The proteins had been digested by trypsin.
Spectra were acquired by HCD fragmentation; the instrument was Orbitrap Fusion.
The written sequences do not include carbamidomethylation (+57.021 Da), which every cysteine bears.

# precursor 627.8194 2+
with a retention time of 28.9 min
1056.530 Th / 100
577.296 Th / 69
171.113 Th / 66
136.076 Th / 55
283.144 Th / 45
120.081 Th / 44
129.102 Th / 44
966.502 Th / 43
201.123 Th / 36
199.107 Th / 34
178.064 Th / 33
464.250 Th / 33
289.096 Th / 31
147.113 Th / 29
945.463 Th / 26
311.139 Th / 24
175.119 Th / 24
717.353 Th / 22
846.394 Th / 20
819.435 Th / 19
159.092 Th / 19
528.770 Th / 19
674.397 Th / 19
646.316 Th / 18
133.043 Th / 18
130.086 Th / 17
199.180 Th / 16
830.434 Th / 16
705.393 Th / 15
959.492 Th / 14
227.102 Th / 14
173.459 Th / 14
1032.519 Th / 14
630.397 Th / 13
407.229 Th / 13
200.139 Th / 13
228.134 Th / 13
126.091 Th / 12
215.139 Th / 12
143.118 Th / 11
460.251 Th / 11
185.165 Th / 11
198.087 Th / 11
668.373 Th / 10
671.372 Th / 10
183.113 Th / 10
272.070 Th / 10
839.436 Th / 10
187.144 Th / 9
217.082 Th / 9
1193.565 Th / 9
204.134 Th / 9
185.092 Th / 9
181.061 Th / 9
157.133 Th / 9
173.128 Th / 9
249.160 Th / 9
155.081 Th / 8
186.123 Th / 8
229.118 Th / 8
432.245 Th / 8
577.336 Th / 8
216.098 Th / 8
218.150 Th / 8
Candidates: {"TPPELAADVADR": "confident"}
Elemental formula: C53H87N15O20 | Monoisotopic mass: 1253.6252 Da | Explained intensity: 29% | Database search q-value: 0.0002
Peak labels: a2 171.113 | y1 175.119 | b2 199.107 | y4 460.251 | y10++ 528.770 | y11++ 577.296 | y6 646.316 | y7 717.353 | y8 830.434 | y10 1056.530